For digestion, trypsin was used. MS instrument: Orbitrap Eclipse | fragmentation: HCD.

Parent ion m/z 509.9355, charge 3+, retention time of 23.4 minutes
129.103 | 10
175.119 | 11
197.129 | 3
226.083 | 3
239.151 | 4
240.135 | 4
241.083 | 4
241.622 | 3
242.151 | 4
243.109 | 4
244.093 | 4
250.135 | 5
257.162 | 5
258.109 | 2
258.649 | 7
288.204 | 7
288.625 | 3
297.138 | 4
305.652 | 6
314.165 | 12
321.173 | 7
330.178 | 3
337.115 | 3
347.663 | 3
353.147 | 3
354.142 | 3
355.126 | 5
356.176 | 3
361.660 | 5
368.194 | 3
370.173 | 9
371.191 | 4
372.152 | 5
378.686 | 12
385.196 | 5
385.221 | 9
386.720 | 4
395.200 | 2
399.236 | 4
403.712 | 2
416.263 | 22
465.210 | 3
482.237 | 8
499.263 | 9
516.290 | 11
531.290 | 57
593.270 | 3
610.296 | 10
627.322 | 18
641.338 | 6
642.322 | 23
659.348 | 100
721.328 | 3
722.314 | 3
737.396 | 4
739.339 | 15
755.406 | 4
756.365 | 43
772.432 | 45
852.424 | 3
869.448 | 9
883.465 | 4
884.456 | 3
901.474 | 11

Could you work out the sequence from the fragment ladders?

Since the precursor at m/z 509.9355 has charge 3+, its neutral mass is 1526.785 Da.

From a start of water plus a proton (19.018), the y ions read from the C-terminal end:
y1 175.119: +156.101 = R
y2 288.204: +113.085 = L/I
y3 416.263: +128.059 = Q
y4 531.290: +115.027 = D
y5 659.348: +128.058 = Q
y6 772.432: +113.084 = L/I
y7 901.474: +129.042 = E
Gap between the last y ion and the whole peptide (MH+): 626.32 = a gap, not read here

b series, read from the N-terminus, beginning at a proton (1.007):
b2 257.162: +256.155 = possibly K + Q
b3 385.221: +128.059 = Q
b4 499.263: +114.042 = N
b5 627.322: +128.059 = Q
b6 756.365: +129.043 = E
b7 869.448: +113.083 = L/I

What the steps support is (256.155 Da)QNQELQDQLR; they leave the rest open. Read L as L or I.

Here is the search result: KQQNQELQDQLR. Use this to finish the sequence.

256.155: KQ, 256.154 by calculation
Calculated mass 1526.780 Da; observed 1526.785 Da.

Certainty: secure
Peak labels:
659.348 y5
531.290 y4
772.432 y6
756.365 b6
642.322 y5-NH3
416.263 y3
627.322 b5
739.339 b6-NH3
378.686 b6++
314.165 b5++
175.119 y1
901.474 y7
610.296 b5-NH3
499.263 b4
370.173 b6-NH3++
385.221 b3
869.448 b7
482.237 b4-NH3
321.173 y5-H2O++
288.204 y2
305.652 b5-NH3++
641.338 y5-H2O
257.162 b2
250.135 b4++
372.152 int. NQE
755.406 y6-NH3
242.151 int. LQ
243.109 int. QN
240.135 b2-NH3
239.151 b2-H2O
244.093 int. QD
399.236 y3-NH3
371.191 int. QEL
386.720 y6++
883.465 y7-H2O
884.456 y7-NH3
852.424 b7-NH3
368.194 b3-NH3
330.178 y5++
241.622 b4-NH3++
354.142 int. NQE-H2O
258.109 int. QE